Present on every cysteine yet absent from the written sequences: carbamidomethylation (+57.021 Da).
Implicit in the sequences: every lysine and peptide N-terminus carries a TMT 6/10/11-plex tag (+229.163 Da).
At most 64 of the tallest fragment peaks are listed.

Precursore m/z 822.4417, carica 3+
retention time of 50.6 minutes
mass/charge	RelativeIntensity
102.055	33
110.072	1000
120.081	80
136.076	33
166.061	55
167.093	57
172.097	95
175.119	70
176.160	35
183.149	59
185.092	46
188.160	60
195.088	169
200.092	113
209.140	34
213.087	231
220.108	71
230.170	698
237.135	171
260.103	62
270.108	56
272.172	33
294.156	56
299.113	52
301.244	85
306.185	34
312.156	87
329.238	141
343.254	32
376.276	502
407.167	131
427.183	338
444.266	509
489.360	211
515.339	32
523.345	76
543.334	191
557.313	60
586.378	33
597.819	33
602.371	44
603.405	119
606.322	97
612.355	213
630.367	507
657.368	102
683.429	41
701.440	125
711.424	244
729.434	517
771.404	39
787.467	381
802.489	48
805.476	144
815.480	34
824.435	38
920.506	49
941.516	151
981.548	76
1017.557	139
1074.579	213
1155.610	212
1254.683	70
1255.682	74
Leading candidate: VDVSVPDVDVHGPDW(+15.99)NLK
Confidence: strong, 90%
Molecular formula: C105[13C]8H175N25[15N]2O34 | Calculated mass: 2464.3004 Da | Explained intensity: 85% | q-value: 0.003 | Taxon: Mus musculus | Neutral mass: 2464.303 Da | Residues whose order the peaks leave open: P6-D7, V8-D9
Peak labels:
376.276 y1
489.360 y2
603.405 y3
805.476 y4
920.506 y5
1017.557 y6
1074.579 y7
606.322 y8(2+)
329.238 b1
444.266 b2
543.334 b3
630.367 b4
729.434 b5
941.516 b7
1155.610 b9
1254.683 b10
586.378 y3-NH3
787.467 y4-H2O
612.355 b4-H2O
711.424 b5-H2O
301.244 a1
515.339 a3
602.371 a4
701.440 a5
167.093 internal-HG-CO
185.092 internal-PD-CO
195.088 internal-HG
209.140 internal-VH-CO
213.087 internal-PD
237.135 internal-VH
270.108 internal-GPD
294.156 internal-VHG
312.156 internal-VPD
407.167 internal-HGPD
427.183 internal-PDVD
110.072 imm. H
230.170 whole tag
1255.682 b10+i

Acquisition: Origin (species): Mus musculus. The proteins underwent trypsin digestion. How were the spectra acquired? On Q Exactive, using HCD.